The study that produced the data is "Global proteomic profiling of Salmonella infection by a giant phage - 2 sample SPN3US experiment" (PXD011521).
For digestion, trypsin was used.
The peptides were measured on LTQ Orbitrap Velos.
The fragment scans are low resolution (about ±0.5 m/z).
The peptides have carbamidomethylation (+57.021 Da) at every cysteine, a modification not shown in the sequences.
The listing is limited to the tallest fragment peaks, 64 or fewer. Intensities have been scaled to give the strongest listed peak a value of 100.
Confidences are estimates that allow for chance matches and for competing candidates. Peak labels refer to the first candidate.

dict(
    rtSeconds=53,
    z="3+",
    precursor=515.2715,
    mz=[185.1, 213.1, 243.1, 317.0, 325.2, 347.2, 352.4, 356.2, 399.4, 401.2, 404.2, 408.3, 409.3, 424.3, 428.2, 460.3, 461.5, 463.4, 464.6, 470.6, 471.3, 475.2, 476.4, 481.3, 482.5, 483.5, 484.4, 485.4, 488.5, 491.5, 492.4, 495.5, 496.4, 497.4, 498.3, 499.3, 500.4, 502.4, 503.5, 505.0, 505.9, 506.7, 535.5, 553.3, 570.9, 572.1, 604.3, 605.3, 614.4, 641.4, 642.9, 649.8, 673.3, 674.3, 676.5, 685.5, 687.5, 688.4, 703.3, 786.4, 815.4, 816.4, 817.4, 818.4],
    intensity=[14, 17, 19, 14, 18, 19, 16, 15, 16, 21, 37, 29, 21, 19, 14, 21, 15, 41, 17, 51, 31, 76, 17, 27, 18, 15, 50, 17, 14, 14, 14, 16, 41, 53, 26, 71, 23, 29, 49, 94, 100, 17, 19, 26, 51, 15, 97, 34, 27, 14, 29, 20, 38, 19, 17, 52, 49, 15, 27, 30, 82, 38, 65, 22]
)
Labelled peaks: y4 at 475.2; y5 at 604.3; y6 at 703.3; y7 at 817.4; y12++ at 649.8; b10++ at 470.6; b11++ at 535.5; y3 or b5 at 404.2; b12++ or y10++ at 570.9; y11++ or b7 at 614.4; b14-H2O++ or y13-H2O++ at 676.5; y13++ or b14++ at 685.5; y4 iso1 at 476.4; y5 iso1 at 605.3; y7 iso1 at 818.4
Best candidate: SSAASIPLNVEAQTR (0.99)
Error: -4.9 ppm
Neutral mass: 1542.793 Da